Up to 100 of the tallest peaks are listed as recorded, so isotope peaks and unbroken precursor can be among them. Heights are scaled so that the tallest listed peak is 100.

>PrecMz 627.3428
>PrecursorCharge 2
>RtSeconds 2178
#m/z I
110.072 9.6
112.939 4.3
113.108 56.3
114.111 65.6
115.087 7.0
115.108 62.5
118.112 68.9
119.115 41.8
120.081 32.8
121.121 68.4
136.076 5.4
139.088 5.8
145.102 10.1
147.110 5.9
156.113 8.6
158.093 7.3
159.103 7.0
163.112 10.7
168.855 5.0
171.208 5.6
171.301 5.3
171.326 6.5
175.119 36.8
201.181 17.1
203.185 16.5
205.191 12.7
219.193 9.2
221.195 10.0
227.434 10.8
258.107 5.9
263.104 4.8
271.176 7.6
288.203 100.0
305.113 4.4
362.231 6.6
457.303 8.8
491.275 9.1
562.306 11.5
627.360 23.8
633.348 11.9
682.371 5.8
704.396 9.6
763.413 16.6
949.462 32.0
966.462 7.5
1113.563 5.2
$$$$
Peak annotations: [(113.108, "tag reporter"), (114.111, "tag reporter"), (115.108, "tag reporter"), (118.112, "tag reporter"), (119.115, "tag reporter"), (121.121, "tag reporter"), (158.093, "y1-NH3"), (175.119, "y1"), (263.104, "internal FD"), (271.176, "y2-NH3"), (288.203, "y2"), (362.231, "b1"), (491.275, "b2"), (562.306, "b3"), (633.348, "b4"), (704.396, "b5"), (763.413, "y7")]
Proposed peptides:
1. (itraq8)-GEAAAFDLR (confidence 0.99)
PTMs: an iTRAQ 8-plex tag on the N-terminus; Monoisotopic mass: 1252.6719 Da; Explained intensity: 66%; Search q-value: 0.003; Stretches of unproven order: F6-D7

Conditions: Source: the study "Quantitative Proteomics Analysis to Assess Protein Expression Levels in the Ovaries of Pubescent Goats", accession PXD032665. Sample: Capra hircus. Sample details: strain: Anhui white goat; material: ovary; itraq mix: prepubertal and pubertal ovaries. Digestion: trypsin. Mass spectrometer used: Q Exactive HF.